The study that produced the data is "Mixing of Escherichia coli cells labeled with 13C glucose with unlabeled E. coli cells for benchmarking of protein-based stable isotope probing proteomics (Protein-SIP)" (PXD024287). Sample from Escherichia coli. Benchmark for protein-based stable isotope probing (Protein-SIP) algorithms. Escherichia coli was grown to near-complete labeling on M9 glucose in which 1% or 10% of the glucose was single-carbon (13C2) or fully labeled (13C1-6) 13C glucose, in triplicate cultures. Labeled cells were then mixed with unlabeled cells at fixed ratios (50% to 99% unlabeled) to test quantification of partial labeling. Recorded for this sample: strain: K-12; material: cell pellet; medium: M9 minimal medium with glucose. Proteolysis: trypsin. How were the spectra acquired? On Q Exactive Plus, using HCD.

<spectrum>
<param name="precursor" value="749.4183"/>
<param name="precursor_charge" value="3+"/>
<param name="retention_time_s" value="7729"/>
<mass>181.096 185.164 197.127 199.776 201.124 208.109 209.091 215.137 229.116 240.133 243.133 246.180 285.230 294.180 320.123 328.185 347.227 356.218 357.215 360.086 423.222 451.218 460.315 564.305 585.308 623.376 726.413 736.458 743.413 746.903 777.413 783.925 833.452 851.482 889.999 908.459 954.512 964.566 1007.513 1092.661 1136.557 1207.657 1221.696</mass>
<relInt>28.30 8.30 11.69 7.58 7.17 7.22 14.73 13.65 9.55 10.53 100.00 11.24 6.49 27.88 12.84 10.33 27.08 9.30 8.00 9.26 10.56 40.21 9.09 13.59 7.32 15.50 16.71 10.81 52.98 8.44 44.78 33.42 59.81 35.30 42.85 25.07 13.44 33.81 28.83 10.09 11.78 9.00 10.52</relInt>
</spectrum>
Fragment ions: 246.18 -> y2 +VK | 347.23 -> y3 +T | 460.32 -> y4 +I | 623.38 -> y5 +Y | 736.46 -> y6 +L | 851.48 -> y7 +D | 964.57 -> y8 +L | 1092.66 -> y9 +K | 1221.70 -> y10 +E | 726.41 -> y12(2+) +MV | 783.93 -> y13(2+) +D | 833.45 -> y14(2+) +V | 890.00 -> y15(2+) +L | 954.51 -> y16(2+) +E | 208.11 -> b2-H2O | 209.09 -> b2-NH3 | 451.22 -> b4-NH3 | 564.31 -> b5-NH3 | 777.41 -> b7-H2O | 908.46 -> b8-H2O | 1007.51 -> b9-H2O | 1136.56 -> b10-H2O | 743.41 -> precursor-H2O(3+) | 197.13 -> IT-H2O internal | 201.12 -> TV internal | 215.14 -> IT internal | 229.12 -> VE internal | 243.13 -> LE internal | 328.19 -> LVD internal | 356.22 -> LEL internal
Proposed peptide: QPLELVDMVEKLDLYITVK
Match confidence: 99%
Modified residues: none; Mass error: +2.3 ppm; Cleavages seen: 14 of 18; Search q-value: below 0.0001; Protein match: Small ribosomal subunit protein uS9 (rpsI, P0A7X5); Residues: 50-68; Order not fixed by the main ion series: Q1-L3, M8-V9, V18-K19